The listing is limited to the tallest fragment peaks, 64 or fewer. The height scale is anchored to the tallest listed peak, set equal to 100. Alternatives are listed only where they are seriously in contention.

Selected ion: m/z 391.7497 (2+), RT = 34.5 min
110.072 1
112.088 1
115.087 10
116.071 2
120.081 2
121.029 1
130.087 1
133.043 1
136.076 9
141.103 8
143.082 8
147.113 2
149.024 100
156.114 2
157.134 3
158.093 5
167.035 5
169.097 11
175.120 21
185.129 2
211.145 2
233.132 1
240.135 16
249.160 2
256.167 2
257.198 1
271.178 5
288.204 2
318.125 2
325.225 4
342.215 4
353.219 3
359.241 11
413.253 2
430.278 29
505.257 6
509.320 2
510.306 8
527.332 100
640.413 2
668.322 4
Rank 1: AAIPAALR, probability 99%
Mods: none
Mass error: +4.9 ppm
Protein match: Uncharacterized protein (HMPREF9195_00473, A0AA87TFP1)
Observed mass: 781.485 Da
Fragment assignments:
112.09 → imm. R-NH3
115.09 → a2
141.10 → int(PA-CO)
143.08 → b2
157.13 → int(AI-CO)
158.09 → y1-NH3
169.10 → int(PA)
175.12 → y1
185.13 → int(AI)
211.15 → int(IP)
240.14 → int(PAA)
256.17 → b3
271.18 → y2-NH3
288.20 → y2
325.23 → a4
342.22 → y3-NH3
353.22 → b4
359.24 → y3
413.25 → y4-NH3
430.28 → y4
510.31 → y5-NH3
527.33 → y5
640.41 → y6

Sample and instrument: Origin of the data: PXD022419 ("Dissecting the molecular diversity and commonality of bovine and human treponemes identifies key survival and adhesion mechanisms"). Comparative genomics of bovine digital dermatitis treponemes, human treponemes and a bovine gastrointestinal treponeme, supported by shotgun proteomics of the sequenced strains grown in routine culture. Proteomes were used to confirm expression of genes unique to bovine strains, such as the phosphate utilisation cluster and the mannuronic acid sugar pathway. Sample conditions: organism: Treponema sp. T19; material: cell pellet. The digesting enzyme was trypsin. Acquired on Q Exactive.